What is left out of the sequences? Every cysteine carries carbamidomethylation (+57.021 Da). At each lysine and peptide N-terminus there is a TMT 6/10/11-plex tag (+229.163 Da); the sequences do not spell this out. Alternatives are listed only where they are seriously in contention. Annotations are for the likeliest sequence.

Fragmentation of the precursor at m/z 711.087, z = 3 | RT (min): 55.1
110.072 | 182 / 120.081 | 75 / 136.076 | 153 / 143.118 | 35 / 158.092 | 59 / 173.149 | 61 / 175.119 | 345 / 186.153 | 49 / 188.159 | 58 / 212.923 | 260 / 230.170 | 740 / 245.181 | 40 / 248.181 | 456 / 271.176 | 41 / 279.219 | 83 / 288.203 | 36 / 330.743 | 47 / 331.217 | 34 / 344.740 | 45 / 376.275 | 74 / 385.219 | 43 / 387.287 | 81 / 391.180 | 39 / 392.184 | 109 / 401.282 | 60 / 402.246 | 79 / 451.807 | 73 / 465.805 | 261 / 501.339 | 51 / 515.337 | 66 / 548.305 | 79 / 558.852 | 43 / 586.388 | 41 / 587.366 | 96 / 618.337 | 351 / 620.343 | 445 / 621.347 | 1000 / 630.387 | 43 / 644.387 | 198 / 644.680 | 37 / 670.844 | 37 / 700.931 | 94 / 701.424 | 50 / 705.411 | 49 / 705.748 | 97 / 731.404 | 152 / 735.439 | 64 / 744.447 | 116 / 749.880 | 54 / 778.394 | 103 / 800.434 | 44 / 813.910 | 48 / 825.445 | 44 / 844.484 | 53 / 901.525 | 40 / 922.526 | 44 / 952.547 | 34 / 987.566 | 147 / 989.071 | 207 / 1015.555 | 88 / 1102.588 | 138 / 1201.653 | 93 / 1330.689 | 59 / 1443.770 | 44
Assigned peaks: y1 = 175.119, y2 = 288.203, y3 = 402.246, y6 = 731.404, y7 = 844.484, y9 = 1015.555, y10 = 1102.588, y11 = 1201.653, y12 = 1330.689, y13 = 1443.770, b1 = 331.217, b2++ = 344.740, b3++ = 401.282, b4++ = 465.805, b5++ = 515.337, b6++ = 558.852, b7++ = 587.366, b8++ = 644.387, b9++ = 700.931, b10++ = 744.447, b13++ = 922.526, y1-NH3 = 158.092, y2-NH3 = 271.176, y3-NH3 = 385.219, b10-H2O++ = 735.439, precursor-NH3+++ = 705.411, whole tag = 230.170, precursor-NH3+++ M+1 = 705.748
Candidates: {"TKIEVSGNISLENIR": 0.99}
Modifications: only the fixed ones
Monoisotopic mass: 2130.2414 Da
Bonds covered: 13 of 14
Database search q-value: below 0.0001
Protein: Probable nicotinate-nucleotide pyrophosphorylase [carboxylating] (Synpcc7942_0951, Q31PN8)
Precursor neutral mass: 2130.239 Da

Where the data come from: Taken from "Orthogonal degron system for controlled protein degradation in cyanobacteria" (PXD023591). Source species: Synechococcus elongatus PCC 7942 = FACHB-805. The sample: strain: PCC 7942; method: TMT labelling, nanoLC-MS/MS Q Exactive HF-X, HCD DDA; mixed conditions: uninduced, 2 h induced, 4 h induced degron system (3 replicates each). Enzyme: trypsin.